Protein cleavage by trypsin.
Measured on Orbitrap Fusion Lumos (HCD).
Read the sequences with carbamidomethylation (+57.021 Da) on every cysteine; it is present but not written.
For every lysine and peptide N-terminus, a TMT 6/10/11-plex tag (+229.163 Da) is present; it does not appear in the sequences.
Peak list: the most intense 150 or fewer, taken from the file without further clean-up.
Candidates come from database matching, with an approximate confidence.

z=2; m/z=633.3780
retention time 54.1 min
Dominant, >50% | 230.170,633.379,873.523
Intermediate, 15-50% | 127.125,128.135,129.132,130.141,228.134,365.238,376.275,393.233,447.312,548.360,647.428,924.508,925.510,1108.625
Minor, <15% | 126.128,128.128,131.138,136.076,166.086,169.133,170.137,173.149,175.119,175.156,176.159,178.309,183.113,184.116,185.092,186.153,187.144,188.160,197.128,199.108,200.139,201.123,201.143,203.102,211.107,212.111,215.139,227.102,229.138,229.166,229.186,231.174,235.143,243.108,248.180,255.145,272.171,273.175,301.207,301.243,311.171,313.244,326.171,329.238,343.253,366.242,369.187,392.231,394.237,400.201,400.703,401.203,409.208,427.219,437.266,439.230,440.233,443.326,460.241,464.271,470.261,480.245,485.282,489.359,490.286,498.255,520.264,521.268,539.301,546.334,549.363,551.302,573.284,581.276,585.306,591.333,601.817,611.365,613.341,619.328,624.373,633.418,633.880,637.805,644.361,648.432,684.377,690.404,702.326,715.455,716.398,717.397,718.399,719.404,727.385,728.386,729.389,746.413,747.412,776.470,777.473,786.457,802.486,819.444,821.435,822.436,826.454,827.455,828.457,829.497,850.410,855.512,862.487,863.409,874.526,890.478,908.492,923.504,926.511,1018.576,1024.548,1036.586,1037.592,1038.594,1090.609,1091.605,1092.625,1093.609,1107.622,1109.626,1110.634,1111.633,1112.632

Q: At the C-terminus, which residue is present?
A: Lysine, K.

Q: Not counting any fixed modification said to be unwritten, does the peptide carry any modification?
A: No, none to report.

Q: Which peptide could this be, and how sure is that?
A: YPEVTAK (near certain)

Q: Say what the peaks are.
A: 376.275 y1, 447.312 y2, 548.360 y3, 647.428 y4, 776.470 y5, 873.523 y6, 437.266 y6++, 393.233 b1, 490.286 b2, 619.328 b3, 718.399 b4, 819.444 b5, 890.478 b6, 855.512 y6-H2O, 365.238 a1, 591.333 a3, 690.404 a4, 862.487 a6, 624.373 precursor-H2O++, 633.379 precursor++, 183.113 VT-H2O internal, 199.108 PE-CO internal, 201.123 VT internal, 227.102 PE internal, 326.171 PEV internal, 401.203 EVTA internal, 427.219 PEVT internal, 498.255 PEVTA internal, 136.076 Imm-Y, 230.170 intact tag, 126.128 reporter, 127.125 reporter, 128.128 reporter, 128.135 reporter, 129.132 reporter, 130.141 reporter, 131.138 reporter, 231.174 intact tag 13C, 366.242 a1 13C, 394.237 b1 13C, 549.363 y3 13C, 633.880 precursor++ 13C, 648.432 y4 13C, 719.404 b4 13C, 777.473 y5 13C, 874.526 y6 13C

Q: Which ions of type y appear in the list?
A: y1, y2, y3, y4, y5 and y6.

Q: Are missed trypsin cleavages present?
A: The peptide contains none.

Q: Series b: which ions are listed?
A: b1, b2, b3, b4, b5 and b6.

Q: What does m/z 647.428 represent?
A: The ion observed at m/z 647.428 is y4. It represents the last 4 residues (VTAK), charge 1+.